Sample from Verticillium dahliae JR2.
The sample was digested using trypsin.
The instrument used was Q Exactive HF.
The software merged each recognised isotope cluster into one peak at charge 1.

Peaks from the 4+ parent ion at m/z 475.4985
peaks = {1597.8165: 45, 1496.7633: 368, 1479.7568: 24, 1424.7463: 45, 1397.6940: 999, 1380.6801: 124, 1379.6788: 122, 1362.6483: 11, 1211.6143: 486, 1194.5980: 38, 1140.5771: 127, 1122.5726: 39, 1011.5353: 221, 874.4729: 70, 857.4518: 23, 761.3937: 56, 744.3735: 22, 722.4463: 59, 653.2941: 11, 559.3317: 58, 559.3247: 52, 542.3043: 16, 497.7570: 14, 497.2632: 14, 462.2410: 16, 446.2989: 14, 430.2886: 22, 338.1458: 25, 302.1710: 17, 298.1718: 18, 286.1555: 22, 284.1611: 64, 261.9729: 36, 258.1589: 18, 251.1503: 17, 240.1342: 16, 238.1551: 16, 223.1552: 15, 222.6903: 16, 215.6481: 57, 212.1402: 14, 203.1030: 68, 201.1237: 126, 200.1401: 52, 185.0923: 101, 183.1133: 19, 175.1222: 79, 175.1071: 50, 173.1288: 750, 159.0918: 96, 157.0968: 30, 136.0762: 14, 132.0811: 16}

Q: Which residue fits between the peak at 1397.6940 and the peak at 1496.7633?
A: The gap is 99.0693, which matches valine (V), residue mass 99.0684.

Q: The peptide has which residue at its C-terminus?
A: Residue: arginine (R).

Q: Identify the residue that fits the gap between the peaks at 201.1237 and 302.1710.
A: gap=101.0473; residue=threonine (T); residue mass=101.0477

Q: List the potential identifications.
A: SLTTVWAEHLSDEVRR (high)

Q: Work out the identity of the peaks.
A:
159.0918	immonium W
173.1288	a2
175.1071	internal TT-28
183.1133	b2-18
185.0923	internal TT-18
201.1237	b2
203.1030	internal TT
215.6481	y3(2+)
223.1552	internal HL-28
251.1503	internal HL
258.1589	internal VW-28
284.1611	b3-18
286.1555	internal VW
302.1710	b3
338.1458	internal AEH
430.2886	y3
497.2632	y8-18(2+)
497.7570	y8-17(2+)
542.3043	y4-17
559.3317	y4
761.3937	y6
857.4518	y7-17
874.4729	y7
1011.5353	y8
1122.5726	y9-18
1140.5771	y9
1194.5980	y10-17
1211.6143	y10
1379.6788	y11-18
1380.6801	y11-18 iso1
1397.6940	y11
1496.7633	y12
1597.8165	y13